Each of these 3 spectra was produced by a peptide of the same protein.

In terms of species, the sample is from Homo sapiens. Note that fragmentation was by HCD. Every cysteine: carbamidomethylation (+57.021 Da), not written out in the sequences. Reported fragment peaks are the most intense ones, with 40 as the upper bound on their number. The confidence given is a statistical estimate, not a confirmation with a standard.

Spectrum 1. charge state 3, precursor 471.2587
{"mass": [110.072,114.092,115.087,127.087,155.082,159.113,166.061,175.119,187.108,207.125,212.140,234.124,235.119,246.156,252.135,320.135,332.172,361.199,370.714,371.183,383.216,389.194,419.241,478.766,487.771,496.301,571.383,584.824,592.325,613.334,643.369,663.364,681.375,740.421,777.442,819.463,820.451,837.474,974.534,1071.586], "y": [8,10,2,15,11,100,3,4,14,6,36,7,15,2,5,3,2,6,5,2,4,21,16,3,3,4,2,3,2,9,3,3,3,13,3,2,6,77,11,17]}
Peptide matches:
1) SVGPPHPPFLHAR, probability 99%
Assignments: 110.07 = immonium H, 127.09 = internal GP-CO, 155.08 = internal GP, 159.11 = a2, 175.12 = y1, 187.11 = b2, 207.13 = internal PH-CO, 235.12 = internal PH, 246.16 = y2, 252.14 = internal GPP, 332.17 = internal PPH, 370.71 = y6(2+), 383.22 = y3, 389.19 = internal GPPH, 419.24 = y7(2+), 487.77 = y8(2+), 496.30 = y4, 584.82 = y10(2+), 592.33 = internal PPFLH, 613.33 = y11(2+), 643.37 = y5, 663.36 = internal PPFLHA, 740.42 = y6, 820.45 = y7-NH3, 837.47 = y7, 974.53 = y8, 1071.59 = y9

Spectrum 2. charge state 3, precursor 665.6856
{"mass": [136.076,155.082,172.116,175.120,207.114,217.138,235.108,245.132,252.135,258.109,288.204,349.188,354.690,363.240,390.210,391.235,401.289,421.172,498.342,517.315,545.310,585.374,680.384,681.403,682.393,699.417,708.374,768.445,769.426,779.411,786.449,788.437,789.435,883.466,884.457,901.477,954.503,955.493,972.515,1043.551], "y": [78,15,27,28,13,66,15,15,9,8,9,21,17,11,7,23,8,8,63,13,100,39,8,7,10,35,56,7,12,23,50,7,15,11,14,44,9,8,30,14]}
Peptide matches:
1) MLPGPPPVYAADSNSPLLR, probability 99%
Assignments: 136.08 = immonium Y, 155.08 = internal PG, 175.12 = y1, 207.11 = internal YA-CO, 217.14 = a2, 235.11 = internal YA, 245.13 = b2, 252.14 = internal PGP, 258.11 = internal AAD, 288.20 = y2, 349.19 = internal PGPP, 391.24 = internal PPPV, 401.29 = y3, 421.17 = internal YAAD, 498.34 = y4, 545.31 = internal PGPPPV, 585.37 = y5, 681.40 = y6-H2O, 682.39 = y6-NH3, 699.42 = y6, 768.45 = y7-H2O, 769.43 = y7-NH3, 786.45 = y7, 789.44 = b8, 883.47 = y8-H2O, 884.46 = y8-NH3, 901.48 = y8, 954.50 = y9-H2O, 955.49 = y9-NH3, 972.52 = y9, 1043.55 = y10

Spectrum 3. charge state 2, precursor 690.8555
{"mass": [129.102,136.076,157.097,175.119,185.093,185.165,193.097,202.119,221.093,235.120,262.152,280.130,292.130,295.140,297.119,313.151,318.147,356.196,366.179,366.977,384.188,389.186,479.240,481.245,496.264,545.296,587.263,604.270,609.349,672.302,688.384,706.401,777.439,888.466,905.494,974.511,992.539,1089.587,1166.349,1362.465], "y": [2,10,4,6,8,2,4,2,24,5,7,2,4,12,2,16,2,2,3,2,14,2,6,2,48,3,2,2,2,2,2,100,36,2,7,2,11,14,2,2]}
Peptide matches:
1) YGAPSQAPLPHSR, probability 99%
Assignments: 136.08 = immonium Y, 157.10 = internal PS-CO, 175.12 = y1, 185.09 = internal PS, 193.10 = a2, 221.09 = b2, 235.12 = internal PH, 262.15 = y2, 292.13 = b3, 295.14 = internal PSQ-H2O, 313.15 = internal PSQ, 384.19 = internal APSQ, 389.19 = b4, 479.24 = y4-NH3, 481.25 = internal PSQAP, 496.26 = y4, 545.30 = y10(2+), 604.27 = b6, 609.35 = y5, 688.38 = y6-H2O, 706.40 = y6, 777.44 = y7, 888.47 = y8-NH3, 905.49 = y8, 974.51 = y9-H2O, 992.54 = y9, 1089.59 = y10

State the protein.
Coiled-coil domain-containing protein 120 (CCDC120, Q96HB5).

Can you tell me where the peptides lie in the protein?
MLPGPPPVYAADSNSPLLR (484-502), SVGPPHPPFLHAR (581-593), YGAPSQAPLPHSR (602-614).

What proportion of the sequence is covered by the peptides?
Residue count: 45 covered of 630 total (7%).